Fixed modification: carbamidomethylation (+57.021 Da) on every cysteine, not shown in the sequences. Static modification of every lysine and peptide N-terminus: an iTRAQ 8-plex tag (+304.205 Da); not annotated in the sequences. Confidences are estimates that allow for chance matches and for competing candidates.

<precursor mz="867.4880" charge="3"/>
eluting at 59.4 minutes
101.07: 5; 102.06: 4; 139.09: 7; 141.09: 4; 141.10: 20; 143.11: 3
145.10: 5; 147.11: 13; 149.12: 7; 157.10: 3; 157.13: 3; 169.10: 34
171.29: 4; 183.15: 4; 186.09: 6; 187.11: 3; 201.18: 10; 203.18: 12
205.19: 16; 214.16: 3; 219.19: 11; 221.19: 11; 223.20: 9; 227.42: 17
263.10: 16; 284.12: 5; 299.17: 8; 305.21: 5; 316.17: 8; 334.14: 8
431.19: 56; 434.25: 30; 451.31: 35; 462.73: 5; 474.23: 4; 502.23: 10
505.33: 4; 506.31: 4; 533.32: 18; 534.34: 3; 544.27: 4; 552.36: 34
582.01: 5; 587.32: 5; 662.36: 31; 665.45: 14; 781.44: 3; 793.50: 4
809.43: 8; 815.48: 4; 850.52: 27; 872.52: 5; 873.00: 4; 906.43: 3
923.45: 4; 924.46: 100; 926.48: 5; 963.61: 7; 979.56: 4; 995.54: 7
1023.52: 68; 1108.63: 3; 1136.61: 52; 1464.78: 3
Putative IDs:
#1 EVEFDVLPAFDALGQLTK | confident
Mods: only the fixed ones
Molecular formula: C106[13C]14H190N26[15N]2O35
Theoretical neutral mass: 2599.4359 Da
Matched intensity: 57%
Bonds covered: 13 of 17
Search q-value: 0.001
Matched peaks: 101.07 immonium Q | 102.06 immonium E | 169.10 internal PA | 305.21 tag ion | 434.25 b1 | 451.31 y1 | 505.33 a2 | 533.32 b2 | 552.36 y2 | 662.36 b3 | 665.45 y3 | 793.50 y4 | 809.43 b4 | 850.52 y5 | 906.43 b5-H2O | 924.46 b5 | 963.61 y6 | 1023.52 b6 | 1136.61 b7

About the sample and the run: Taxon: Capra hircus. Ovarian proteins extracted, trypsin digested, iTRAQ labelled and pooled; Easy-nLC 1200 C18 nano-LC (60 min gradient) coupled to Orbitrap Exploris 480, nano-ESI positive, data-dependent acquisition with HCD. Conditions of this sample: strain: Anhui white goat; material: ovary; itraq mix: prepubertal and pubertal ovaries. Protease: trypsin.